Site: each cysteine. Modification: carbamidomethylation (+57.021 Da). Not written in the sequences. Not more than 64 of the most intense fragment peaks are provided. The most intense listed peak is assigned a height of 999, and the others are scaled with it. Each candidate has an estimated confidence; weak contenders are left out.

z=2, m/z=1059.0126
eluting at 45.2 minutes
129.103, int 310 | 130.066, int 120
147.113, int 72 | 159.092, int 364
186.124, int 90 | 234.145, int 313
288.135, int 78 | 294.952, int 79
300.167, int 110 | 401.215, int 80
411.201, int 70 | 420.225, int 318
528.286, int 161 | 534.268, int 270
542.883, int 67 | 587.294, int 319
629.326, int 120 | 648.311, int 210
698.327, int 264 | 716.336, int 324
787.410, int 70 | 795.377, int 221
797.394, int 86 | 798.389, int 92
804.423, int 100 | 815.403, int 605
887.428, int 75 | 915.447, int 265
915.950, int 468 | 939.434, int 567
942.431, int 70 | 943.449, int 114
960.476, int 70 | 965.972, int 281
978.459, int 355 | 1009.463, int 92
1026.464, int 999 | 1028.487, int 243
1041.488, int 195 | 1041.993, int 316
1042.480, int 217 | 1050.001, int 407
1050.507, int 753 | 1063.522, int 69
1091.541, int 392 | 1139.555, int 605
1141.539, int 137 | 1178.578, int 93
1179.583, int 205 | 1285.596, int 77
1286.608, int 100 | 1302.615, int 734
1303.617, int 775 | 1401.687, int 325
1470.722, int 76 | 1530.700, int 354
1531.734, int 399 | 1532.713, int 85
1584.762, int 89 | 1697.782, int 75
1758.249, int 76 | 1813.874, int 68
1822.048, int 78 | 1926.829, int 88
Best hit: WTGGGKEVYLSGSFNNWSK
Assignment confidence: secure
Modified residues: none; Molecular formula: C97H137N25O29; Monoisotopic mass: 2116.0014 Da; Matched intensity: 75%; Bond coverage: 14 of 18; Source protein: 5'-AMP-activated protein kinase subunit beta-1 (PRKAB1, Q9Y478); Residues: 84-102; Organism: Homo sapiens; Order taken from the database: G3-K6, G12-S13
Fragment assignments: 147.113 [y1]; 234.145 [y2]; 420.225 [y3]; 534.268 [y4]; 648.311 [y5]; 795.377 [y6]; 939.434 [y8]; 1026.464 [y9]; 1139.555 [y10]; 1302.615 [y11]; 1401.687 [y12]; 915.447 [y17²⁺]; 965.972 [y18²⁺]; 288.135 [b2]; 587.294 [b6]; 716.336 [b7]; 815.403 [b8]; 978.459 [b9]; 1091.541 [b10]; 1178.578 [b11]; 1697.782 [b16]; 942.431 [b17²⁺]; 129.103 [y1-H2O]; 1285.596 [y11-NH3]; 698.327 [b7-H2O]; 797.394 [b8-H2O]; 798.389 [b8-NH3]; 787.410 [a8]; 1050.001 [p-H2O²⁺]; 1050.507 [p-NH3²⁺]; 186.124 [int(GK)]; 300.167 [int(GGGK)]; 159.092 [W immonium]; 915.950 [y17²⁺ 13C]; 1286.608 [y11-NH3 13C]; 1303.617 [y11 13C]

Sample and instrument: The biological source of the sample is Homo sapiens. Digested with trypsin. Dissociation method: HCD.